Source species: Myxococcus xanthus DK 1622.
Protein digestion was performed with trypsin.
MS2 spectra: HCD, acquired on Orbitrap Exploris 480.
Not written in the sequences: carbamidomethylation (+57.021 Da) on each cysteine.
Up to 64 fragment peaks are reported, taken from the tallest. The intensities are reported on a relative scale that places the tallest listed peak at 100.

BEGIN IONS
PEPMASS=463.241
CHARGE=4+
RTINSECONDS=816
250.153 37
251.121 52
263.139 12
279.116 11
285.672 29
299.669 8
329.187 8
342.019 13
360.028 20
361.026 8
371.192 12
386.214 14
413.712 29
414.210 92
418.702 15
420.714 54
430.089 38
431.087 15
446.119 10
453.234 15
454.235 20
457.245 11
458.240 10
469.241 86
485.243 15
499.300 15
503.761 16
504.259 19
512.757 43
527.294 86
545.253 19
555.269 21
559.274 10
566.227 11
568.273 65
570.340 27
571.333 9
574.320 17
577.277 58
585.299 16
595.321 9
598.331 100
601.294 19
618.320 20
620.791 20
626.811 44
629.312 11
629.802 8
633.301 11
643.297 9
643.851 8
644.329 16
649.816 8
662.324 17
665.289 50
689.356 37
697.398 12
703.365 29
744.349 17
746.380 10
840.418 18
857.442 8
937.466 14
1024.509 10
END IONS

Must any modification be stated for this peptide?
None.

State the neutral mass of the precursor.
Take the m/z, subtract 1.00728, multiply what remains by 4, and you get 1848.935 Da.

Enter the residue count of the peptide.
The peptide is 17 residues long.

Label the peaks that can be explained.
598.331 → b6
414.210 → b4
527.294 → b5
469.241 → y8^2
568.273 → y10-18^2
577.277 → y10^2
420.714 → y7^2
626.811 → y11^2
512.757 → y9^2
703.365 → y6
570.340 → a6
840.418 → y7
574.320 → y5
744.349 → b14-17^2
662.324 → y12^2
499.300 → a5
937.466 → y8
386.214 → a4
697.398 → b7
371.192 → int. GELA
457.245 → b9^2
1024.509 → y9
299.669 → b6^2
329.187 → y3-17

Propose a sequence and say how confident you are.
ARGELAVESPHEVEQAK
Est. probability: 0.99
Not ruled out: n/a

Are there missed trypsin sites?
Yes: after R2 (1 in all).

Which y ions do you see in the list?
y5, y6, y7, y8, y9, y10, y11 and y12.

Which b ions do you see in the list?
b4, b5, b6, b7 and b9.

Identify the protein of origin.
FtsH ternary system domain-containing protein (MXAN_2899, Q1D8B3), residues 91 to 107.